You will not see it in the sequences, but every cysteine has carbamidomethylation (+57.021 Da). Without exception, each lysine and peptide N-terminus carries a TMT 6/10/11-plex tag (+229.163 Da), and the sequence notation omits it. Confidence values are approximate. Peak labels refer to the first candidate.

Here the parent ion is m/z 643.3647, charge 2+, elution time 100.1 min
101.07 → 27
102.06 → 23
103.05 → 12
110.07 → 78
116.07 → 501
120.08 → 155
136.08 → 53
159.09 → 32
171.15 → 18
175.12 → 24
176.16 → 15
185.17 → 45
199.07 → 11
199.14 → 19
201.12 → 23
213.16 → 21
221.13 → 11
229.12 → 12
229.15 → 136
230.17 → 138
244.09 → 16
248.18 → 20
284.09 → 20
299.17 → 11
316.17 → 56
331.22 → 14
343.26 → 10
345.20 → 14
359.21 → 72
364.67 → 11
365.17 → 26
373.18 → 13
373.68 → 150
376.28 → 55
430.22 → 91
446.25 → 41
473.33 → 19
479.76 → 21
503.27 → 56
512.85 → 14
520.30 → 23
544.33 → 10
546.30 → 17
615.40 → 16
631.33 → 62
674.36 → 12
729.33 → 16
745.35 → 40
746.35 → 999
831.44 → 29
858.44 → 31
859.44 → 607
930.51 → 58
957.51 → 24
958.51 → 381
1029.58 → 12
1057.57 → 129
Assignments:
| m/z | ion |
|---|---|
| 101.07 | Q immonium |
| 102.06 | E immonium |
| 116.07 | y1+ |
| 171.15 | internal VV-CO |
| 185.17 | internal LV-CO |
| 199.14 | internal VV |
| 201.12 | internal DL-CO |
| 213.16 | internal LV |
| 229.12 | internal DL |
| 229.15 | y2+ |
| 230.17 | intact tag |
| 244.09 | internal QD |
| 331.22 | a1+ |
| 359.21 | b1+ |
| 446.25 | b2+ |
| 503.27 | b3+ |
| 631.33 | b4+ |
| 746.35 | b5+ |
| 831.44 | a6+ |
| 859.44 | b6+ |
| 930.51 | a7+ |
| 958.51 | b7+ |
| 1029.58 | a8+ |
| 1057.57 | b8+ |
Rank 1: ESGQDLVVLP
Confidence in the match: 0.99
Modified residues: only the fixed ones | Chemical formula: C54[13C]4H97N12[15N]O19 | Calculated monoisotopic mass: 1284.7128 Da | Precursor error: +1.6 ppm | Intensity explained: 76% | Species: Canis lupus | Precursor neutral mass: 1284.715 Da

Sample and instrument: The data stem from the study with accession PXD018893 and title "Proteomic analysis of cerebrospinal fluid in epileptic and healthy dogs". Taxon: Canis lupus familiaris. The sample: material: cerebrospinal fluid. Digest: trypsin. MS used: Q Exactive Plus.